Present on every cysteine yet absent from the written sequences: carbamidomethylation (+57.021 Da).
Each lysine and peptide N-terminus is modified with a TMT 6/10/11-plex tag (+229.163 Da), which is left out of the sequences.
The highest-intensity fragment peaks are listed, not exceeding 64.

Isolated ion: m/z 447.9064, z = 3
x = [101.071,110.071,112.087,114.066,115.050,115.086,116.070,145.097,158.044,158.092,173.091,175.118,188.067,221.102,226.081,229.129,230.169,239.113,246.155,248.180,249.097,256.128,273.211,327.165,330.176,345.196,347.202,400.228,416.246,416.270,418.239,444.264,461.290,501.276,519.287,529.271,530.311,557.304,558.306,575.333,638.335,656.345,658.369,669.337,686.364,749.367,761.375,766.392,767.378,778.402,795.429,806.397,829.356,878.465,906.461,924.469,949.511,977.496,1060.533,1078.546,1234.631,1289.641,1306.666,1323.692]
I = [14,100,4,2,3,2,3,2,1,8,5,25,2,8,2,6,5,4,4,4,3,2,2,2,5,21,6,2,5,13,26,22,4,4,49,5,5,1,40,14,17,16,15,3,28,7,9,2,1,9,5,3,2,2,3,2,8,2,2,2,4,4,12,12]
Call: DVNQHTATAR
P(correct): 0.99
Formula: C52[13C]4H93N18[15N]O19 | Mass error: -1.9 ppm | Intensity explained: 78% | Cleavages seen: 9 of 9 | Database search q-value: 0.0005
Labelled peaks:
mz,ion
101.071,Q immonium
110.071,H immonium
112.087,R-NH3 immonium
145.097,int TA-CO
158.092,y1-NH3
173.091,int TA
175.118,y1
221.102,int HT-H2O
229.129,y2-NH3
230.169,intact tag
239.113,int HT
246.155,y2
330.176,y3-NH3
345.196,b1
347.202,y3
400.228,y4-H2O
416.270,a2
418.239,y4
444.264,b2
501.276,y5-H2O
519.287,y5
530.311,a3
558.306,b3
638.335,y6-H2O
656.345,y6
658.369,a4
669.337,b4-NH3
686.364,b4
766.392,y7-H2O
767.378,y7-NH3
806.397,b5-NH3
906.461,b6-H2O
924.469,b6
977.496,b7-H2O
1078.546,b8-H2O

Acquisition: Sample organism: Nematostella vectensis. Recorded for this sample: material: decellularized mesoglea (extracellular matrix). The protein sample was treated with trypsin for digestion. What were the spectra measured on? Q Exactive.